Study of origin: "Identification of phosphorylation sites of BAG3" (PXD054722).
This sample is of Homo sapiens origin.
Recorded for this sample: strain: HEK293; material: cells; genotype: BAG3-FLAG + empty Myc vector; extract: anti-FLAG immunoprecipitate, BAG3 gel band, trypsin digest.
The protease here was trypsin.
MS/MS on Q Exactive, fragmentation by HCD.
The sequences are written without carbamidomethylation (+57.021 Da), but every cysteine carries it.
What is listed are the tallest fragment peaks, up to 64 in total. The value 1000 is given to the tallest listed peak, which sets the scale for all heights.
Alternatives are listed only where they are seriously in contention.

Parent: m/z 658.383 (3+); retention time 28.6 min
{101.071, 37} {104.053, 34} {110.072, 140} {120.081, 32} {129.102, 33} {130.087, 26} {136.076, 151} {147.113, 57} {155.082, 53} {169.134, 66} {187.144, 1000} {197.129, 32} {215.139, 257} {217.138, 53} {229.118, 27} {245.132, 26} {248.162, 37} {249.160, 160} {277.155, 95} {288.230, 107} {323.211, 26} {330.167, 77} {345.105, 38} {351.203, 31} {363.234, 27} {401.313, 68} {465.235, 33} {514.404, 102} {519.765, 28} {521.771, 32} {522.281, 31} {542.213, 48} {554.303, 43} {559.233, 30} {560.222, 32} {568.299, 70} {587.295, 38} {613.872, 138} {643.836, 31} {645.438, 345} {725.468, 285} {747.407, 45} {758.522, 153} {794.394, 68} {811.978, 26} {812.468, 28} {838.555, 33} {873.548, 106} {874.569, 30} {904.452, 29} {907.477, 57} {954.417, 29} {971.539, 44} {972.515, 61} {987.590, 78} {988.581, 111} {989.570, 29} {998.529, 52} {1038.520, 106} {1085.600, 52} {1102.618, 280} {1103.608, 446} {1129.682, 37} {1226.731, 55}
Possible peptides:
1) PGPVGPELPPGHIPIQVIR | fairly confident
Modified residues: none
Theoretical neutral mass: 1972.1258 Da
Explained intensity: 17%
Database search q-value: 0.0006
Organism: Homo sapiens
Observed mass: 1972.127 Da
Order not shown by the fragments: P1-G2, P3-V4, G5-L8, P10-G11, P14-R19
Peak labels: 101.07 (Q immonium), 110.07 (H immonium), 155.08 (b2), 351.20 (b4), 363.23 (y6++), 568.30 (b12++), 613.87 (y11++), 725.47 (y6), 747.41 (b8), 811.98 (y15++), 838.56 (y7), 998.53 (b11), 1129.68 (y10), 1226.73 (y11)